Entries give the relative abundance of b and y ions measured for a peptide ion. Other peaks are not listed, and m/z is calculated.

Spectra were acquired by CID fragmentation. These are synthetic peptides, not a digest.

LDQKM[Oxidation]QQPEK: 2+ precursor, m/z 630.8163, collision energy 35
* '229.118': 8 b2
* '276.155': 11 y2
* '357.177': 11 b3
* '373.208': 71 y3
* '485.272': 42 b4
* '493.242': 3 b8^2
* '501.267': 8 y4
* '516.761': 100 y8^2
* '557.763': 58 b9^2
* '574.274': 21 y9^2
* '776.361': 18 y6
* '888.424': 66 b7
* '904.456': 18 y7
* '985.477': 8 b8
* '1032.514': 11 y8
* '1114.520': 26 b9

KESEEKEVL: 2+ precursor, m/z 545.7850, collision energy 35
* '231.170': 6 y2
* '258.145': 6 b2
* '345.177': 1 b3
* '366.182': 2 b6^2
* '430.703': 9 b7^2
* '474.219': 9 b4
* '480.238': 100 b8^2
* '481.737': 2 y8^2
* '488.308': 13 y4
* '603.262': 13 b5
* '617.350': 6 y5
* '731.357': 12 b6
* '746.393': 2 y6
* '833.425': 13 y7
* '860.400': 10 b7
* '959.468': 4 b8
* '962.468': 14 y8

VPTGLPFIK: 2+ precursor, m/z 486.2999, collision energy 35
* '197.128': 6 b2
* '298.176': 1 b3
* '388.239': 5 y7^2
* '436.766': 100 y8^2
* '468.282': 4 b5
* '504.318': 8 y4
* '617.402': 1 y5
* '674.424': 9 y6
* '775.471': 21 y7
* '825.487': 3 b8
* '872.524': 4 y8

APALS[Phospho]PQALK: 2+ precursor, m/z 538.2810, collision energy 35
* '169.097': 8 b2
* '240.134': 12 b3
* '260.197': 10 y2
* '278.676': 1 y5^2
* '331.234': 14 y3
* '353.218': 10 b4
* '418.717': 5 y7^2
* '454.236': 28 y8^2
* '459.293': 7 y4
* '502.762': 100 y9^2
* '520.217': 76 b5
* '556.345': 37 y5
* '617.269': 2 b6
* '723.344': 25 y6
* '745.328': 9 b7
* '816.365': 12 b8
* '836.428': 52 y7
* '907.465': 28 y8
* '929.449': 13 b9
* '1004.518': 2 y9

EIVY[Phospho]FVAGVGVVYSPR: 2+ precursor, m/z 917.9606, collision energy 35
* '272.172': 2 y2
* '342.202': 3 b3
* '359.204': 21 y3
* '522.267': 19 y4
* '585.232': 3 b4
* '621.336': 30 y5
* '625.848': 6 y12^2
* '720.404': 12 y6
* '732.300': 6 b5
* '747.363': 5 y13^2
* '777.425': 100 y7
* '796.897': 9 y14^2
* '831.369': 12 b6
* '853.439': 7 y15^2
* '876.494': 24 y8
* '902.406': 31 b7
* '933.515': 38 y9
* '959.427': 16 b8
* '1004.552': 16 y10
* '1058.496': 66 b9
* '1103.621': 7 y11
* '1115.517': 12 b10
* '1214.586': 24 b11
* '1250.689': 5 y12
* '1313.654': 21 b12
* '1476.717': 34 b13
* '1493.719': 2 y13
* '1563.750': 9 b14
* '1592.787': 2 y14
* '1660.802': 1 b15

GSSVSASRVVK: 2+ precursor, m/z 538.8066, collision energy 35
* '232.093': 3 b3
* '246.181': 12 y2
* '294.695': 7 y5^2
* '330.214': 1 y6^2
* '331.161': 3 b4
* '345.250': 6 y3
* '366.685': 8 b8^2
* '373.730': 10 y7^2
* '416.220': 10 b9^2
* '418.193': 4 b5
* '423.264': 24 y8^2
* '465.754': 6 b10^2
* '466.780': 40 y9^2
* '489.230': 3 b6
* '501.351': 10 y4
* '510.296': 8 y10^2
* '588.383': 25 y5
* '659.420': 35 y6
* '732.363': 13 b8
* '746.452': 100 y7
* '831.432': 43 b9
* '845.520': 11 y8
* '930.500': 64 b10
* '932.552': 5 y9

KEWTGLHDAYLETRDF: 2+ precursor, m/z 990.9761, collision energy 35
* '437.214': 4 y3
* '444.224': 3 b3
* '538.262': 46 y4
* '545.272': 4 b4
* '602.293': 2 b5
* '633.791': 4 y10^2
* '667.305': 16 y5
* '715.377': 17 b6
* '718.844': 5 y12^2
* '722.349': 2 b12^2
* '769.368': 8 y13^2
* '780.389': 32 y6
* '850.923': 11 b14^2
* '852.436': 21 b7
* '862.407': 60 y14^2
* '908.437': 100 b15^2
* '926.929': 42 y15^2
* '943.452': 25 y7
* '967.463': 44 b8
* '1014.489': 87 y8
* '1038.500': 11 b9
* '1129.516': 46 y9
* '1201.564': 14 b10
* '1266.575': 67 y10
* '1314.648': 13 b11
* '1379.659': 10 y11
* '1436.680': 26 y12
* '1443.690': 25 b12
* '1537.728': 16 y13
* '1544.738': 2 b13
* '1723.807': 5 y14

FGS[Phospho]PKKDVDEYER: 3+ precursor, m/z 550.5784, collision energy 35
* '175.119': 8 y1
* '205.097': 7 b2
* '234.116': 3 y3^2
* '304.162': 5 y2
* '363.173': 9 b6^2
* '372.096': 35 b3
* '405.685': 4 y6^2
* '420.686': 31 b7^2
* '463.199': 4 y7^2
* '467.225': 45 y3
* '469.148': 39 b4
* '470.220': 31 b8^2
* '527.246': 56 y8^2
* '591.293': 1 y9^2
* '592.255': 5 b10^2
* '596.267': 57 y4
* '597.243': 15 b5
* '639.820': 100 y10^2
* '673.787': 9 b11^2
* '711.294': 56 y5
* '725.338': 5 b6
* '738.308': 7 b12^2
* '751.830': 13 y12^2
* '810.363': 21 y6
* '840.365': 7 b7
* '925.390': 5 y7
* '939.434': 3 b8
* '1053.485': 3 y8
* '1054.460': 1 b9

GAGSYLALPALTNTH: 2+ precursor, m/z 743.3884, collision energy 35
* '371.167': 2 y3
* '436.183': 3 b5
* '472.215': 7 y4
* '549.267': 7 b6
* '585.299': 4 y5
* '607.332': 1 y11^2
* '620.304': 14 b7
* '656.336': 2 y6
* '733.388': 25 b8
* '753.389': 100 y7
* '830.441': 1 b9
* '866.473': 37 y8
* '901.478': 2 b10
* '937.510': 37 y9
* '1014.562': 5 b11
* '1050.594': 16 y10
* '1115.609': 2 b12
* '1213.658': 3 y11

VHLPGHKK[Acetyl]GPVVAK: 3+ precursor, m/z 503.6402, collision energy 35
* '147.113': 1 y1
* '208.647': 4 y4^2
* '218.150': 2 y2
* '237.135': 38 b2
* '317.218': 4 y3
* '321.180': 1 b6^2
* '350.219': 34 b3
* '370.737': 2 y7^2
* '385.227': 5 b7^2
* '416.287': 2 y4
* '434.784': 25 y8^2
* '447.271': 2 b4
* '470.280': 68 b8^2
* '498.791': 1 b9^2
* '513.340': 1 y5
* '531.825': 5 y10^2
* '570.361': 6 y6
* '580.351': 100 y11^2
* '596.851': 3 b11^2
* '636.893': 95 y12^2
* '641.352': 8 b6
* '646.385': 6 b12^2
* '681.904': 8 b13^2
* '705.422': 6 y13^2
* '740.466': 9 y7
* '868.561': 2 y8

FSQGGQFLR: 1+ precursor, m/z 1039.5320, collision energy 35
* '363.166': 19 b3
* '420.188': 14 b4
* '435.271': 61 y3
* '477.209': 14 b5
* '563.330': 21 y4
* '605.268': 95 b6
* '620.352': 51 y5
* '677.373': 93 y6
* '752.336': 63 b7
* '805.432': 100 y7
* '865.420': 70 b8
* '892.464': 70 y8

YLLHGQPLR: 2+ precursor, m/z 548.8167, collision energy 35
* '175.119': 11 y1
* '257.161': 2 y4^2
* '277.155': 29 b2
* '285.672': 2 y5^2
* '288.203': 6 y2
* '354.201': 81 y6^2
* '356.692': 2 b6^2
* '385.256': 31 y3
* '390.239': 5 b3
* '405.219': 2 b7^2
* '410.743': 75 y7^2
* '461.761': 2 b8^2
* '467.285': 13 y8^2
* '513.314': 18 y4
* '527.298': 49 b4
* '570.336': 100 y5
* '584.319': 8 b5
* '707.395': 59 y6
* '712.378': 19 b6
* '809.430': 3 b7
* '820.479': 31 y7
* '922.515': 10 b8

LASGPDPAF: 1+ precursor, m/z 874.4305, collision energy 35
* '329.182': 1 b4
* '334.176': 21 y3
* '541.262': 36 b6
* '546.256': 15 y5
* '603.277': 34 y6
* '638.314': 2 b7
* '690.309': 100 y7
* '709.352': 51 b8
* '761.346': 3 y8